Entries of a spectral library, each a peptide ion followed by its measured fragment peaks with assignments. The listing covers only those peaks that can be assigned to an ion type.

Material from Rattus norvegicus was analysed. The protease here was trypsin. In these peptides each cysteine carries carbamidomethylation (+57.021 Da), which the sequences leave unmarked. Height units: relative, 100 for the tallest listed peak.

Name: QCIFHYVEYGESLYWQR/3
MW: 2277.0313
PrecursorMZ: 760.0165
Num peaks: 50
101.071 6 a1
102.055 12 imm(E)
110.071 31 imm(H)
120.081 13 imm(F)
133.043 3 imm(C(cam))
136.076 100 imm(Y)
159.091 13 imm(W)
173.128 8 SL-CO internal
175.119 17 y1
187.071 6 GE internal
201.123 7 SL internal
221.091 3 YG internal
229.118 3 VE internal
256.093 3 GES-H2O internal
257.139 3 FH-CO internal
271.086 5 b2-H2O
272.069 6 b2-NH3
273.134 3 HY-CO internal
274.103 3 GES internal
285.134 6 FH internal
286.151 7 y2-NH3
289.096 5 b2
301.130 5 HY internal
303.177 7 y2
315.144 3 WQ internal
334.652 9 b5-H2O^2
384.170 4 b3-H2O
385.152 5 b3-NH3
398.218 3 IFH internal
402.183 3 b3
416.183 6 b6-H2O^2
448.197 4 FHY internal
472.228 4 y3-NH3
489.256 14 y3
529.238 3 HYVE internal
530.238 5 b8-H2O^2
531.237 8 b4-H2O
652.319 25 y4
668.296 10 b5-H2O
669.280 12 b5-NH3
686.308 6 b5
765.402 7 y5
832.345 8 b6-NH3
852.434 17 y6
931.413 6 b7-NH3
981.477 5 y7
1038.499 14 y8
1060.453 9 b8-NH3
1201.562 7 y9
1330.607 6 y10
Est. probability: 99%

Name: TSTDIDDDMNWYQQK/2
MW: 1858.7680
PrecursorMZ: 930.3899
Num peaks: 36
101.071 19 imm(Q)
129.102 32 y1-H2O
130.086 18 y1-NH3
136.076 27 imm(Y)
147.113 20 y1
159.091 20 imm(W)
161.092 71 a2
171.076 70 b2-H2O
189.087 100 b2
199.071 11 TD-H2O internal
201.123 39 DI-CO internal
217.081 40 TD internal
229.118 14 DI internal
257.124 11 QQ internal
257.160 24 y2-H2O
258.144 42 y2-NH3
272.123 28 b3-H2O
273.134 7 NW-CO internal
275.171 28 y2
286.103 27 STD-H2O internal
292.128 17 YQ internal
301.129 17 NW internal
304.113 23 STD internal
346.087 25 DDD internal
385.219 42 y3-H2O
386.202 62 y3-NH3
387.150 34 b4-H2O
403.229 20 y3
405.161 59 b4
500.233 12 b5-H2O
566.291 72 y4
752.370 25 y5
866.406 20 y6
997.453 22 y7
1227.505 14 y9
1342.532 23 y10
Est. probability: 99%

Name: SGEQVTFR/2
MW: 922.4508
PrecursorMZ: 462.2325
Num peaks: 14
101.071 30 imm(Q)
102.055 100 imm(E)
117.066 51 a2
120.081 39 imm(F)
145.061 72 b2
175.119 87 y1
274.103 30 b3
305.160 11 y2-NH3
316.678 11 y5-H2O^2
322.187 30 y2
423.234 98 y3
522.303 84 y4
633.331 38 y5-NH3
650.361 62 y5
Est. probability: 99%